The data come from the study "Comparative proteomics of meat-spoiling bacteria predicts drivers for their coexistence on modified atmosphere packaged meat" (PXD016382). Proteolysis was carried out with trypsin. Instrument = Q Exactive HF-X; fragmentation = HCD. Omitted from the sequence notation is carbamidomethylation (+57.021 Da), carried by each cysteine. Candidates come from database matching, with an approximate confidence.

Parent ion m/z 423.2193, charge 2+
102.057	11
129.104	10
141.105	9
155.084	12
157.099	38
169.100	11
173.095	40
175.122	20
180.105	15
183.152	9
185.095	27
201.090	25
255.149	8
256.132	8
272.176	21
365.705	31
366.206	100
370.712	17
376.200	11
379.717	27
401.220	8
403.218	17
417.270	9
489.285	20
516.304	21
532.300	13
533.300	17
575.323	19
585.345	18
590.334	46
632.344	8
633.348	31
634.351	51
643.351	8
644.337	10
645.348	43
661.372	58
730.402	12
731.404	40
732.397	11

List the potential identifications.
AEEIMPR
Assignment confidence: 99%
Other candidates: -

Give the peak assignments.
y1 at 175.122; y2 at 272.176; y3 at 403.218; y4 at 516.304; y5 at 645.348; b2 at 201.090; y2-NH3 at 255.149; a2 at 173.095; immonium E at 102.057

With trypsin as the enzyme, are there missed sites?
No.